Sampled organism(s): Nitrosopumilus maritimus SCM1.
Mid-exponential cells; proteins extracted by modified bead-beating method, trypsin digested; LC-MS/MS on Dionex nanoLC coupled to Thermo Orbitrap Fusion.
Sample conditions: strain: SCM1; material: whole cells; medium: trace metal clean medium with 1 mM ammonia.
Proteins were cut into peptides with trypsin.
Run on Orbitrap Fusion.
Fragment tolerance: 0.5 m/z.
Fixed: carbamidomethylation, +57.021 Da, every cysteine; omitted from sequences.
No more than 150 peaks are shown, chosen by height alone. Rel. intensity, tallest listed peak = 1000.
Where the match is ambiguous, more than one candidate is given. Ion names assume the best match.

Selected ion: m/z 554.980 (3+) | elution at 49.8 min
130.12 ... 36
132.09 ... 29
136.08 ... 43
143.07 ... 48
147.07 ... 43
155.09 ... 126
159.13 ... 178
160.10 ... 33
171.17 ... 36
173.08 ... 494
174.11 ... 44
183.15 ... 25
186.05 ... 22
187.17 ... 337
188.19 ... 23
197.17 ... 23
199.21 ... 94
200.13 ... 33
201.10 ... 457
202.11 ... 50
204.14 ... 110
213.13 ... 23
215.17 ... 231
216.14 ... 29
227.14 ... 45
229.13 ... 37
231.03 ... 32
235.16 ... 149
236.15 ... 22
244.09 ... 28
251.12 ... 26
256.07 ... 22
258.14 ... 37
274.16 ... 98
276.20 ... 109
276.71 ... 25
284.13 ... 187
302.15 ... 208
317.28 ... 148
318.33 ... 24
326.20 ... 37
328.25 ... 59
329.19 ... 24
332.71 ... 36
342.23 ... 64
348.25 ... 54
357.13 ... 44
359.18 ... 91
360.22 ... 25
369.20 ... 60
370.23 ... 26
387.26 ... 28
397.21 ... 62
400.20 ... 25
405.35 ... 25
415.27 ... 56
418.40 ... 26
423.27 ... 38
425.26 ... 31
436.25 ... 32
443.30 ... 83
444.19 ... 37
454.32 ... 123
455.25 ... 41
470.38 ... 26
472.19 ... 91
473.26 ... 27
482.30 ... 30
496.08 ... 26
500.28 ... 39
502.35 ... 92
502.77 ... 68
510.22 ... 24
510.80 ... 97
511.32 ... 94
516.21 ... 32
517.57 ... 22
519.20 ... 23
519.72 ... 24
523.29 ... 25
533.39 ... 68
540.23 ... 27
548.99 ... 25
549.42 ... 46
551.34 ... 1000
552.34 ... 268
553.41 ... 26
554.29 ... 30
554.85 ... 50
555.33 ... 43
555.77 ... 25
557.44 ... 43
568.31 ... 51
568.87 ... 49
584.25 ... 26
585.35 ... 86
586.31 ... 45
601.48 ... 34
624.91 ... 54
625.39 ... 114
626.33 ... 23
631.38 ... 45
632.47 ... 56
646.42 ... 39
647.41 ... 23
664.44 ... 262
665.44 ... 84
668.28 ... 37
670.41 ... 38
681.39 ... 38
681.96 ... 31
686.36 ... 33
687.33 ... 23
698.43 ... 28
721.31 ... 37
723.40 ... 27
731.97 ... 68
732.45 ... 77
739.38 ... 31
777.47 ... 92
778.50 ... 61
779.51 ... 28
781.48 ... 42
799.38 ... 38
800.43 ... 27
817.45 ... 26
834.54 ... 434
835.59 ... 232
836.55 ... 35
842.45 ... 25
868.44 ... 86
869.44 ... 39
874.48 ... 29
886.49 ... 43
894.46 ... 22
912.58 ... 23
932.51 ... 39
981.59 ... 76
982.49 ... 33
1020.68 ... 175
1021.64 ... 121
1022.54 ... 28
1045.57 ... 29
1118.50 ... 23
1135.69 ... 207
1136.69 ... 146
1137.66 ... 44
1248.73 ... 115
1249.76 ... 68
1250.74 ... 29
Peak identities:
mz,ion
147.07,y1
204.14,y2
317.28,y3
454.32,y4
551.34,y5
276.20,y5^2
664.44,y6
777.47,y7
834.54,y8
1020.68,y9
510.80,y9^2
1135.69,y10
1248.73,y11
201.10,b2
302.15,b3
886.49,b8
187.17,y2-NH3
284.13,b3-H2O
397.21,b4-H2O
868.44,b8-H2O
173.08,a2
274.16,a3
159.13,immonium W
455.25,y4 iso1
552.34,y5 iso1
665.44,y6 iso1
835.59,y8 iso1
869.44,b8-H2O iso1
1021.64,y9 iso1
1136.69,y10 iso1
1249.76,y11 iso1
Candidates:
#1 AETLLDWGLLPHLGK (99%)
Modifications: none; Chemical formula: C78H123N19O21; Calculated monoisotopic mass: 1661.9141 Da; Explained intensity: 54%; Backbone bonds with an ion: 13 of 14; Measured neutral mass: 1661.918 Da; Order taken from the database: A1-E2